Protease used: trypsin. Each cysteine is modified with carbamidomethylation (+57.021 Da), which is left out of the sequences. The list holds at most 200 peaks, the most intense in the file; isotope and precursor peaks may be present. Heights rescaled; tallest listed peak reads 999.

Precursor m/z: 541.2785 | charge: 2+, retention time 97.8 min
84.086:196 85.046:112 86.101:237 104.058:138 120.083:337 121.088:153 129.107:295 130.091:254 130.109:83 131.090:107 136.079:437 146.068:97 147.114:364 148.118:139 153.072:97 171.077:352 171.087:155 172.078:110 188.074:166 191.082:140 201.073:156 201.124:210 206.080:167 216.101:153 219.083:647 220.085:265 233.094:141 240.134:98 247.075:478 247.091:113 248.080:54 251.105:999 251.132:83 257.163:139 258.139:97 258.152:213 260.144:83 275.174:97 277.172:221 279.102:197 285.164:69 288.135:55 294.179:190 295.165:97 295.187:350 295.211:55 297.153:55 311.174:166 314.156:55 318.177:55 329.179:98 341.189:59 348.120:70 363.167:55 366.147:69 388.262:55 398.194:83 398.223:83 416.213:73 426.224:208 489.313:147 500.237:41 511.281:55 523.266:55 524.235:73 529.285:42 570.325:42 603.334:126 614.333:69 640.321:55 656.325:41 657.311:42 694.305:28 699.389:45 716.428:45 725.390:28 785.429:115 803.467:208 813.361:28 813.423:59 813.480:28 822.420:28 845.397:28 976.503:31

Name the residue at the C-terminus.
Lysine, symbol K.

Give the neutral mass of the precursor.
Take the m/z, subtract 1.00728, multiply what remains by 2, and you get 1080.542 Da.

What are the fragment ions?
147.114: y1 +K | 275.174: y2 +Q | 388.262: y3 +L | 489.313: y4 +T | 603.334: y5 +N | 716.428: y6 +L | 803.467: y7 +S | 279.102: b2 +DY | 694.305: b6 | 257.163: y2-H2O | 348.120: b3-H2O | 251.105: a2 | 416.213: int SLNT | 136.079: immonium Y

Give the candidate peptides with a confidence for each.
1. DYSLNTLQK [99%]

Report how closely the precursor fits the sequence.
m/z (calc) = 541.2798; error = -2.5 ppm.

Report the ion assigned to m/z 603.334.
m/z 603.334 is identified as y5, representing the last 5 residues (NTLQK), charge 1+.

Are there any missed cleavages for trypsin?
No site was missed.